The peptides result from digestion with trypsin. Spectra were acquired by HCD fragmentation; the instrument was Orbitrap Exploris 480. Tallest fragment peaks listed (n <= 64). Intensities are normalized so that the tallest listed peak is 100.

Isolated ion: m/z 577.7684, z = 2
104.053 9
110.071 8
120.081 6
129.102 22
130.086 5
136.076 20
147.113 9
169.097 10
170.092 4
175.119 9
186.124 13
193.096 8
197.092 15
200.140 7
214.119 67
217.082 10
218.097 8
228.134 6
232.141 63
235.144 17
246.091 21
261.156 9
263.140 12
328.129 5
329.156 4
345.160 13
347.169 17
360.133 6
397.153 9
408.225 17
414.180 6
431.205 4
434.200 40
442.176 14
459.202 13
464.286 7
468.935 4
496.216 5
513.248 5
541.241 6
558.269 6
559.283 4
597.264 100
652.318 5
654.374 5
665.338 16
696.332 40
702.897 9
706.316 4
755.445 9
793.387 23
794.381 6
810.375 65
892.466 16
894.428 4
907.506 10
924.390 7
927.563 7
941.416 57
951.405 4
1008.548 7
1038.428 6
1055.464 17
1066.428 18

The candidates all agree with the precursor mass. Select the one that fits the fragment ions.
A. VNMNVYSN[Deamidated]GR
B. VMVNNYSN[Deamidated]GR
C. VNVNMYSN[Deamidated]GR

Option A, VNMNVYSN[Deamidated]GR.

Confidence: 0.99
Matched peaks: imm. M at 104.053, imm. Y at 136.076, y1 at 175.119, a2 at 186.124, b2-NH3 at 197.092, b2 at 214.119, internal NM-CO at 218.097, y2 at 232.141, internal VY-CO at 235.144, internal NM at 246.091, internal VY at 263.140, b3-NH3 at 328.129, y3-H2O at 329.156, b3 at 345.160, y3 at 347.169, internal NMN at 360.133, a4 at 431.205, y4 at 434.200, b4-NH3 at 442.176, b4 at 459.202, b5-NH3 at 541.241, b5 at 558.269, y5 at 597.264, y6 at 696.332, y7 at 810.375, y8-NH3 at 924.390, y8 at 941.416, y9-NH3 at 1038.428, y9 at 1055.464